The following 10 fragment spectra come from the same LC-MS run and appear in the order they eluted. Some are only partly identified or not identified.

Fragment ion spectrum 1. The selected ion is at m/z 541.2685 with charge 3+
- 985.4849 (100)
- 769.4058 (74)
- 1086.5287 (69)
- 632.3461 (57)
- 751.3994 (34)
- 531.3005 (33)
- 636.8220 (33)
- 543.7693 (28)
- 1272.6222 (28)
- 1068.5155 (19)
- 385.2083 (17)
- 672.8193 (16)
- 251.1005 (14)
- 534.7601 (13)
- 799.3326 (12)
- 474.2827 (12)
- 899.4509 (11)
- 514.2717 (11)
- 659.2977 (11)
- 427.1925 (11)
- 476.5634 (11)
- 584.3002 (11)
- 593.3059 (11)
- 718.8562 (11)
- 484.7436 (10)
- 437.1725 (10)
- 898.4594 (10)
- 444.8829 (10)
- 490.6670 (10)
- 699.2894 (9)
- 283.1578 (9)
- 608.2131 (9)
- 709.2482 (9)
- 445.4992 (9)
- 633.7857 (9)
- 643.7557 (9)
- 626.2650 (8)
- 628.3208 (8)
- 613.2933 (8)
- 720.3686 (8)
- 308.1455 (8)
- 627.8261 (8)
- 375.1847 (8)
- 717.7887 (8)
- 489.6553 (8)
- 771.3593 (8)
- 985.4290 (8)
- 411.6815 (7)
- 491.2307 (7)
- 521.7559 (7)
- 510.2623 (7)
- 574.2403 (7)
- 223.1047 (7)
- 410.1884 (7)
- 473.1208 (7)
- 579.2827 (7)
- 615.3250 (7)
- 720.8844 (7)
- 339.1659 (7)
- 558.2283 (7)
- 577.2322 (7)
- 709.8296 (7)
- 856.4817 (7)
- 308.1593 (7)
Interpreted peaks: 251.1005: internal-SY | 375.1847: internal-SVTS | 385.2083: y6 2+ | 474.2827: y3 | 514.2717: y4-NH3 | 531.3005: y4 | 534.7601: y9-H2O 2+ | 543.7693: y9 2+ | 584.3002: y10-H2O 2+ | 593.3059: y10 2+ | 615.3250: y5-NH3 | 627.8261: y11-H2O 2+ | 632.3461: y5 | 636.8220: y11 2+ | 709.8296: y12-NH3 2+ | 751.3994: y6-H2O | 769.4058: y6 | 898.4594: y7 | 985.4849: y8 | 1068.5155: y9-H2O | 1086.5287: y9 | 1272.6222: y11
Peptide candidates:
  VSYSVTSEHTGWIR (confidence 99%)

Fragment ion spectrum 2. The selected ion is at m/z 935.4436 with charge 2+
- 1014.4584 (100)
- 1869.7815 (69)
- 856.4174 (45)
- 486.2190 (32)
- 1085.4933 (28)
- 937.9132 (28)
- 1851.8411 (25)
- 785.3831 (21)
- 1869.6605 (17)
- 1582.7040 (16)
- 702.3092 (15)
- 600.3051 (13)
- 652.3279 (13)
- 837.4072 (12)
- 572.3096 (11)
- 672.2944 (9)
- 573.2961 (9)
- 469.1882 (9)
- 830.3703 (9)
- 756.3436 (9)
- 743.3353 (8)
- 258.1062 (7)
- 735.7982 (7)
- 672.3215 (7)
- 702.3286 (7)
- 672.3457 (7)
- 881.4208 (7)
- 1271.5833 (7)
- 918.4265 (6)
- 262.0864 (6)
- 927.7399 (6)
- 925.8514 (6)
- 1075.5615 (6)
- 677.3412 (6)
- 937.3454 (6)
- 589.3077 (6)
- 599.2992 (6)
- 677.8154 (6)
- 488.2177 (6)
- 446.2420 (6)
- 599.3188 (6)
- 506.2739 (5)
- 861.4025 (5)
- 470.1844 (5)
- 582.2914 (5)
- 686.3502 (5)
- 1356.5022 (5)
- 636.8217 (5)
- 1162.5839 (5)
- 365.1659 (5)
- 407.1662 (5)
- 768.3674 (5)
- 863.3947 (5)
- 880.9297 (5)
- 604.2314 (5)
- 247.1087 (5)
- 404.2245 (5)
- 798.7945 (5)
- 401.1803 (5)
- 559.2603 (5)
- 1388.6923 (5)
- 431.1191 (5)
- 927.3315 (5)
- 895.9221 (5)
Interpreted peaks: 469.1882: b4-NH3 | 486.2190: b4 | 599.2992: b5 | 702.3092: y6 | 768.3674: b6-NH3 | 785.3831: b6 | 830.3703: y7 | 856.4174: b7 | 1014.4584: y9 | 1085.4933: y10 | 1271.5833: y11
Peptide candidates:
  LDQEIWAPSQPDNSNR (confidence 90%)

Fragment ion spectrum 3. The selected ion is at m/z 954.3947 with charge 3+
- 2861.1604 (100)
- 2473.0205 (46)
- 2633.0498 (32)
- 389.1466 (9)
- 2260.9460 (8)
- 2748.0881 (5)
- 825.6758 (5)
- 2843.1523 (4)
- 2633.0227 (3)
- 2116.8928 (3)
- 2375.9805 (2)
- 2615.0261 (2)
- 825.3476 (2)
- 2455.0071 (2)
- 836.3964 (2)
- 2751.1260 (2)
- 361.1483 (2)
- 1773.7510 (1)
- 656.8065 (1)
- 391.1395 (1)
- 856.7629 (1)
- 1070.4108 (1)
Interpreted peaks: 361.1483: a3 | 389.1466: b3 | 656.8065: y11 2+ | 836.3964: y7 | 1070.4108: b10-H2O | 1773.7510: y15 | 2116.8928: y18 | 2260.9460: y20 | 2375.9805: y21 | 2455.0071: y22-H2O | 2473.0205: y22 | 2615.0261: y23-H2O | 2633.0498: y23 | 2748.0881: y24 | 2861.1604: precursor
Peptide candidates:
  IDC[+57.0215]PDGSDEVSC[+57.0215]VDTC[+57.0215]SKPGDFLC[+57.0215]K (confidence 90%)

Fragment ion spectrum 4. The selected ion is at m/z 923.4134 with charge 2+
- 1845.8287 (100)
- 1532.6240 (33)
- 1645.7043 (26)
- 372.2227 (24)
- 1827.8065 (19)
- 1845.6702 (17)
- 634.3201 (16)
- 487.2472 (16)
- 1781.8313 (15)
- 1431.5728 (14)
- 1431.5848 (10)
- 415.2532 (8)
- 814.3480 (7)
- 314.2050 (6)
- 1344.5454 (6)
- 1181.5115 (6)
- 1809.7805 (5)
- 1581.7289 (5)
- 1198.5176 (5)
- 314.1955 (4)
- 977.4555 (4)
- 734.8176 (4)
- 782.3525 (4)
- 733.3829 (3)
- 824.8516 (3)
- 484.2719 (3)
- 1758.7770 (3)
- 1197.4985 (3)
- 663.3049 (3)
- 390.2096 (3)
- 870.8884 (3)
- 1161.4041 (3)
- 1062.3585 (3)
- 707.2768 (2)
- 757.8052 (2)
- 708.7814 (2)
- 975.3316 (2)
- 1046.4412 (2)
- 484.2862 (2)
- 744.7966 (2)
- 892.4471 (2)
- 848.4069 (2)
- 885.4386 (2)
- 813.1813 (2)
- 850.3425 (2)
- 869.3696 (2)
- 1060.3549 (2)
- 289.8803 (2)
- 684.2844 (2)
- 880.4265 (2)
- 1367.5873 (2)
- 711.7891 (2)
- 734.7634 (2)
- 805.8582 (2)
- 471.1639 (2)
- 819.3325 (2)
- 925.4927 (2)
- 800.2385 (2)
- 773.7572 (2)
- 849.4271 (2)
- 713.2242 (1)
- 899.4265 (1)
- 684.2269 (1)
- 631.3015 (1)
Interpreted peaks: 314.2050: b3 | 415.2532: b4 | 484.2719: b5-H2O | 631.3015: b6-H2O | 707.2768: y12-H2O 2+ | 757.8052: y13-H2O 2+ | 814.3480: y14-H2O 2+ | 870.8884: y15-H2O 2+ | 1197.4985: y10 | 1344.5454: y11 | 1431.5728: y12 | 1532.6240: y13 | 1645.7043: y14 | 1758.7770: y15 | 1845.8287: precursor
Peptide candidates:
  SLLTSM[+15.9949]GMEDVFDEQK (confidence 85%)

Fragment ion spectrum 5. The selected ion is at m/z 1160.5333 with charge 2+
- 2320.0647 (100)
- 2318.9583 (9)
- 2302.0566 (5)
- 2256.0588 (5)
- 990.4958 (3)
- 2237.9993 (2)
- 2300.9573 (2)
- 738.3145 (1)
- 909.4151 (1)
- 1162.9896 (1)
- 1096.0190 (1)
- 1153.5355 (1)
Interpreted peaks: 738.3145: b7 | 990.4958: y10 | 2320.0647: precursor
Peptide candidates:
  M[+15.9949]GVFTDAGLM[+15.9949]FQSNTAGGTNIR (confidence 60%)

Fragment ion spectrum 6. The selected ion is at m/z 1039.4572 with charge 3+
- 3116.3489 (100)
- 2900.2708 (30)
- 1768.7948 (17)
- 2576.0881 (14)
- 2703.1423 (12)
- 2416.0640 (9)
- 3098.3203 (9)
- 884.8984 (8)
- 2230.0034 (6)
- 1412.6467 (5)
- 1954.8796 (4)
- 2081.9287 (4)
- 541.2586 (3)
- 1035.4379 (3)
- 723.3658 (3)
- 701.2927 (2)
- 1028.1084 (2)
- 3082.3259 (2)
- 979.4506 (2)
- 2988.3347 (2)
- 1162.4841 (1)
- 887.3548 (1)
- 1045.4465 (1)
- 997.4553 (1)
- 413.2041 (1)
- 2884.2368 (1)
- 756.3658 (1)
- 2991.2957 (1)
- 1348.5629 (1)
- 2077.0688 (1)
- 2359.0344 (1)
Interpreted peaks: 413.2041: b4 | 541.2586: b5 | 701.2927: b6 | 723.3658: y5 | 756.3658: y12 2+ | 884.8984: y14 2+ | 887.3548: b8 | 1162.4841: b10 | 1348.5629: b11 | 1412.6467: y11 | 1768.7948: y14 | 1954.8796: y15 | 2230.0034: y17 | 2359.0344: y18 | 2416.0640: y19 | 2576.0881: y20 | 2900.2708: y23 | 3116.3489: precursor
Peptide candidates:
  ESPVQC[+57.0215]GEFQWPC[+57.0215]VSNTQC[+57.0215]VPQHWR (confidence 90%)

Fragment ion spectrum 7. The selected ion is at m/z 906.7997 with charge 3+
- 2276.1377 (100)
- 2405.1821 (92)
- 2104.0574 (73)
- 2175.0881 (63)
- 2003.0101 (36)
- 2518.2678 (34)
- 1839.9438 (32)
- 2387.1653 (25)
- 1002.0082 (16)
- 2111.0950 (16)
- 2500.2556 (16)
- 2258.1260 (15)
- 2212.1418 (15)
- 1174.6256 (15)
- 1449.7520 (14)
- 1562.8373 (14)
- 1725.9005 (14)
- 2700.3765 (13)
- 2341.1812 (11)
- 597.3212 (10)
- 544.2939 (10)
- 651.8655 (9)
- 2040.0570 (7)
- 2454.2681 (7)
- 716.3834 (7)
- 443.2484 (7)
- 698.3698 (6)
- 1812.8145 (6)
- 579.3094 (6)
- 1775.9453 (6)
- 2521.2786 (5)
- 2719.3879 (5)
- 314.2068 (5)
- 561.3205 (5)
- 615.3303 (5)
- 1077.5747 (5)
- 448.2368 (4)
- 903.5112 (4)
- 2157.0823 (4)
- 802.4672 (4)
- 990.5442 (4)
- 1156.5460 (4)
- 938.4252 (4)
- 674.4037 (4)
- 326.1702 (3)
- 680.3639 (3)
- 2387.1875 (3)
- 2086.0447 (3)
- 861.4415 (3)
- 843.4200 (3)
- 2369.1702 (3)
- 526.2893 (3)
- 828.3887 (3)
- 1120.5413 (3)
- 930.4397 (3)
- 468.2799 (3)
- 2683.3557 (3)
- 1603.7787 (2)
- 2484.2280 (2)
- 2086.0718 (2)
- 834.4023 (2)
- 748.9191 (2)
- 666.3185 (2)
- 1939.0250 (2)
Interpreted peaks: 314.2068: b3 | 443.2484: b4 | 448.2368: y4 | 526.2893: b5-H2O | 544.2939: b5 | 561.3205: y5 | 579.3094: y12-NH3 2+ | 597.3212: b6-H2O | 615.3303: b6 | 651.8655: y13 2+ | 674.4037: y6 | 698.3698: b7-H2O | 716.3834: b7 | 802.4672: y8 | 903.5112: y9 | 990.5442: y10 | 1002.0082: y18 2+ | 1077.5747: y11 | 1156.5460: b10 | 1174.6256: y12 | 1449.7520: y14 | 1562.8373: y15 | 1725.9005: y16 | 1775.9453: y17-CH4SO | 1839.9438: y17 | 2003.0101: y18 | 2040.0570: y19-CH4SO | 2086.0447: y19-H2O | 2104.0574: y19 | 2111.0950: y20-CH4SO | 2157.0823: y20-H2O | 2175.0881: y20 | 2212.1418: y21-CH4SO | 2258.1260: y21-H2O | 2276.1377: y21 | 2341.1812: y22-CH4SO | 2387.1875: y22-H2O | 2405.1821: y22 | 2454.2681: y23-CH4SO | 2484.2280: b23-NH3 | 2500.2556: y23-H2O | 2518.2678: y23
Peptide candidates:
  SLIETATYNYIM[+15.9949]KPSSTGALITEAK (confidence 99%)

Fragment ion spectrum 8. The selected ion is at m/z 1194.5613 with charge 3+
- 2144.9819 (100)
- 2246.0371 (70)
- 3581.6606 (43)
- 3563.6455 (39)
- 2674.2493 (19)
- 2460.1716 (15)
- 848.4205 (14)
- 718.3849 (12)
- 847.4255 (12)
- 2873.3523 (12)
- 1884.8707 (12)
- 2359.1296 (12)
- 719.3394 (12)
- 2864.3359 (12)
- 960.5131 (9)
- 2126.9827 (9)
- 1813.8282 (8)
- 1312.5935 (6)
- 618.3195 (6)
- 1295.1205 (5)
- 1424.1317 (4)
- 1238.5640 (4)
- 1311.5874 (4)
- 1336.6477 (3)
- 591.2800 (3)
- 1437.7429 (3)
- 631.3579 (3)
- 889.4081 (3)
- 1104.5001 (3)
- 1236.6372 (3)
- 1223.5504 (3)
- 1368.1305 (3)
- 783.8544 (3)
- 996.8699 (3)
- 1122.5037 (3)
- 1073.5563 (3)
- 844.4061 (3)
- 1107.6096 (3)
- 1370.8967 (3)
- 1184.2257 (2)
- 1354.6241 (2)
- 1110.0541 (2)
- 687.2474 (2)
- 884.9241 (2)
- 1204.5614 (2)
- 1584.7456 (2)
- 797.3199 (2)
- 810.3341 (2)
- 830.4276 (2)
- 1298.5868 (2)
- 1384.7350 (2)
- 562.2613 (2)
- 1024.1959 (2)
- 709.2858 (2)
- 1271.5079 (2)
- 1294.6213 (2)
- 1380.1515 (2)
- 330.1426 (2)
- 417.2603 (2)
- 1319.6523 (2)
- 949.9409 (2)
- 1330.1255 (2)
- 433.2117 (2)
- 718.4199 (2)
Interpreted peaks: 330.1426: internal-SNQ | 433.2117: internal-TPYA | 591.2800: b5 | 618.3195: y10 2+ | 631.3579: y5 | 709.2858: internal-PYAETM[+15.9949] | 718.3849: y6 | 719.3394: b6 | 783.8544: y13-NH3 2+ | 847.4255: y7 | 889.4081: b8-H2O | 960.5131: y8 | 1104.5001: b10-H2O | 1122.5037: b10 | 1223.5504: b11 | 1294.6213: y22 2+ | 1295.1205: y22 2+ M+1 | 1336.6477: b12 | 1380.1515: y24-NH3 2+ | 1813.8282: y15 | 1884.8707: y16 | 2126.9827: y18-H2O | 2144.9819: y18 | 2246.0371: y19 | 2359.1296: y20 | 2460.1716: y21 | 2864.3359: b25 | 3581.6606: precursor
Peptide candidates:
  LQDYAQSTSQTLTPYAETM[+15.9949]SNQFLESTNQLR (confidence 90%)

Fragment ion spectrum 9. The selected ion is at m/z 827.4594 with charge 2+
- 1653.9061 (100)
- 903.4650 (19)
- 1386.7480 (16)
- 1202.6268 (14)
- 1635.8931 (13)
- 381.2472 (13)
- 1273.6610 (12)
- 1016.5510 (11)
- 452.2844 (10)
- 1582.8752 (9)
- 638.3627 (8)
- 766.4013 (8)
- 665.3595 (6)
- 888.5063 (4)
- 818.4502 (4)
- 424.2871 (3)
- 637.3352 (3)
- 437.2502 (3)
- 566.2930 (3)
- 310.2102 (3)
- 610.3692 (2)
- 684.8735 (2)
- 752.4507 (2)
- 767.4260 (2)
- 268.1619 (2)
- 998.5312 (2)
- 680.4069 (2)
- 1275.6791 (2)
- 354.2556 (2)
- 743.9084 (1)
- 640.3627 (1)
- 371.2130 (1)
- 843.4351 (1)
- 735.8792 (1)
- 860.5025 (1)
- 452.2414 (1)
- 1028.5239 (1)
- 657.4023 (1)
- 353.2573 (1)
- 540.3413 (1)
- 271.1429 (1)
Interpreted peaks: 268.1619: b3 | 310.2102: internal-PVL | 381.2472: b4 | 424.2871: a5 | 437.2502: y3 | 452.2414: y7 2+ | 452.2844: b5 | 566.2930: y4 | 610.3692: a6 | 637.3352: y10 2+ | 638.3627: b6 | 665.3595: y5 | 680.4069: internal-PVLAWI | 684.8735: y11-H2O 2+ | 766.4013: y6 | 818.4502: precursor-H2O 2+ | 888.5063: b8 | 903.4650: y7 | 998.5312: y8-H2O | 1016.5510: y8 | 1202.6268: y9 | 1273.6610: y10 | 1386.7480: y11 | 1582.8752: y13 | 1653.9061: precursor
Peptide candidates:
  APVLAWIHTVEVYR (confidence 99%)

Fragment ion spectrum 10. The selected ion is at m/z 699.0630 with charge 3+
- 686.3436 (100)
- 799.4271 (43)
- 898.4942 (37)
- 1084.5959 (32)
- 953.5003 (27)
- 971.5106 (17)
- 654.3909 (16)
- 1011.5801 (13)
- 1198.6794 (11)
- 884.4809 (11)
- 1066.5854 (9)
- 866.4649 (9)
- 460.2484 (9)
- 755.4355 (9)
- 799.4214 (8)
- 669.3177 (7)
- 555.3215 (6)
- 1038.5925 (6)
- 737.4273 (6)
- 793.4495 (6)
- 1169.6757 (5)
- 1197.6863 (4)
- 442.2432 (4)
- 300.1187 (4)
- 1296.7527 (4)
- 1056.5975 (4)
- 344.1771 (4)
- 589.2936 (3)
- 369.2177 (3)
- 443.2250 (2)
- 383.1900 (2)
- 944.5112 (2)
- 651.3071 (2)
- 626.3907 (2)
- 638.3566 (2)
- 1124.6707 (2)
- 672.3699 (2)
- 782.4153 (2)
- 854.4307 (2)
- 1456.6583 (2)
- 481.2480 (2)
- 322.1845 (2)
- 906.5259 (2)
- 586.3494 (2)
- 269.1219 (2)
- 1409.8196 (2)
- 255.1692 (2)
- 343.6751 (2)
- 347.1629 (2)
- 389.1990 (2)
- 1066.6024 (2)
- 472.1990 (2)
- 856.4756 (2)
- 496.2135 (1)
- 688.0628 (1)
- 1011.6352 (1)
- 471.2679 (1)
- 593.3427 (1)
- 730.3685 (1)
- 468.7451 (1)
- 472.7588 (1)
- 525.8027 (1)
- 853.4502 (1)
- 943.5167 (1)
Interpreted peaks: 343.6751: y6 2+ | 369.2177: b7-H2O 2+ | 383.1900: internal-PEGV | 442.2432: b4 | 443.2250: y4-NH3 | 460.2484: y4 | 555.3215: b5 | 589.2936: y5 | 654.3909: b6 | 669.3177: y6-NH3 | 686.3436: y6 | 737.4273: b7-H2O | 755.4355: b7 | 799.4271: y7 | 866.4649: b8-H2O | 884.4809: b8 | 898.4942: y8 | 943.5167: a9 | 953.5003: b9-H2O | 971.5106: b9 | 1011.5801: y9 | 1056.5975: a10 | 1066.5854: b10-H2O | 1084.5959: b10 | 1124.6707: y10 | 1197.6863: b11 | 1296.7527: b12 | 1409.8196: b13
Peptide candidates:
  GRIDIVTESLLVLPEGVER (confidence 99%)

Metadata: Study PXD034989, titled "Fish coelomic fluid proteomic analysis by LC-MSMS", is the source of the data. The peptides result from digestion with trypsin. Instrument | timsTOF Pro.